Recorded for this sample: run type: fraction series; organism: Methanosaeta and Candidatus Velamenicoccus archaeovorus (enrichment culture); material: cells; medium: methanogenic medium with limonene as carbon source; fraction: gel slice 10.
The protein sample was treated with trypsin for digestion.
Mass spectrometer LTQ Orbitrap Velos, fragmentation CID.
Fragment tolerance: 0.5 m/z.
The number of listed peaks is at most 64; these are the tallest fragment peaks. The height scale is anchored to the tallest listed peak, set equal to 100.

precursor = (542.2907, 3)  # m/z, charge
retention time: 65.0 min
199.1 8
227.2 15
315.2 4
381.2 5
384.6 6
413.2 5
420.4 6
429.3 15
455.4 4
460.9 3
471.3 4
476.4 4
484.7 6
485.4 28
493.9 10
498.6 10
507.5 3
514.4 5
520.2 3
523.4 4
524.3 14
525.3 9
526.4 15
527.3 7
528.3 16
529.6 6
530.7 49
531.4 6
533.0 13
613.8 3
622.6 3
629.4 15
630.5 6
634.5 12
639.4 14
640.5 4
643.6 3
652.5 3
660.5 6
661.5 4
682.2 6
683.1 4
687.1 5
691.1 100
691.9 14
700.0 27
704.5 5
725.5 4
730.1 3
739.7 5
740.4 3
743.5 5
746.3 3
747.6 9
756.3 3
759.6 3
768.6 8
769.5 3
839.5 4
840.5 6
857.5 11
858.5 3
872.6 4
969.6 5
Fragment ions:
227.2 b2
381.2 y3
429.3 y7++
455.4 b4
493.9 y8++
526.4 b5
527.3 b5 iso1
528.3 y4
629.4 y5
630.5 y5 iso1
634.5 y11-H2O++
639.4 b6
640.5 b6 iso1
691.1 y12-H2O++
700.0 y12++
704.5 b12++
743.5 y6
747.6 y13-H2O++
768.6 b7
769.5 b7 iso1
857.5 y7
858.5 y7 iso1
Assignment: ILIDALENNTFYAK (confident, 99%)
PTMs: none
Theoretical neutral mass: 1623.8508 Da
Precursor error: -0.3 ppm
Share of listed intensity explained: 52%
Bonds covered: 10 of 13
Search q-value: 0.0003
Precursor neutral mass: 1623.850 Da
Order not fixed by the main ion series: I3-D4, A13-K14